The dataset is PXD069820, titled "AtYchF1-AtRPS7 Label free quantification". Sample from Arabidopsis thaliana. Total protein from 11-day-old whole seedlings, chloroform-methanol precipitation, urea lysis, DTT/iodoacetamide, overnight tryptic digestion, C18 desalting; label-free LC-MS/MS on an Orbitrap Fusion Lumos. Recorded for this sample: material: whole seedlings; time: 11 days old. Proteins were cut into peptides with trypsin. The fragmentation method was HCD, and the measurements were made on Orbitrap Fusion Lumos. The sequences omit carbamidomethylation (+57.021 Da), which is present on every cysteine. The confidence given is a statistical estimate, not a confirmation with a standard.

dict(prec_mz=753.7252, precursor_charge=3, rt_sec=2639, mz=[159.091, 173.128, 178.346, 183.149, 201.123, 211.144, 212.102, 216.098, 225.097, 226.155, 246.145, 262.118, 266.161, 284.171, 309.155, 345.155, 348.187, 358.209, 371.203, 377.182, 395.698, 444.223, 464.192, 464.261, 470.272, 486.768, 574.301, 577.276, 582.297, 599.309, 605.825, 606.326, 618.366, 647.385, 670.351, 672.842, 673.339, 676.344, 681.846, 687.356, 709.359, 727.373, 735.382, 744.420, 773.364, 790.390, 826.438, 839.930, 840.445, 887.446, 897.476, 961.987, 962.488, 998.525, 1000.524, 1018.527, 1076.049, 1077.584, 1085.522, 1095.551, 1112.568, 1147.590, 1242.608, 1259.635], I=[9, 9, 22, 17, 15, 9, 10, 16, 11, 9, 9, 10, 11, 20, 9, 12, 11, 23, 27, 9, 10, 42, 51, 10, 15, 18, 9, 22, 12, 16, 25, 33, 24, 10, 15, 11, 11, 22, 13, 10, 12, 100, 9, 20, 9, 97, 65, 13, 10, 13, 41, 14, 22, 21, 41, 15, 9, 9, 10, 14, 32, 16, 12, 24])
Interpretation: YYHIVNPLFNTAVGAEVSHK
Confidence: 99%
Modified residues: none
Chemical formula: C105H155N27O29
Explained intensity: 70%
Cleavages seen: 16 of 19
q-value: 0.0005
Precursor neutral mass: 2258.154 Da
Specificity: one end was not made by the enzyme
Order taken from the database: Y1-H3, H19-K20
Peaks accounted for: 183.149 = int PL-CO; 211.144 = int PL; 212.102 = int NP; 216.098 = int NT; 225.097 = int SH; 262.118 = int FN; 266.161 = y2-H2O; 284.171 = y2; 358.209 = int PLF; 371.203 = y3; 395.698 = b6²⁺; 444.223 = b7²⁺; 464.192 = b3; 464.261 = int HIVN; 470.272 = y4; 574.301 = b9²⁺; 577.276 = b4; 599.309 = y5; 670.351 = y6; 672.842 = b11-H2O²⁺; 673.339 = b11-H2O²⁺ 13C; 676.344 = b5; 681.846 = b11²⁺; 709.359 = y7-H2O; 727.373 = y7; 773.364 = b6-NH3; 790.390 = b6; 826.438 = y8; 887.446 = b7; 897.476 = y9; 998.525 = y10; 1000.524 = b8; 1095.551 = y11-NH3; 1112.568 = y11; 1147.590 = b9; 1242.608 = y12-NH3; 1259.635 = y12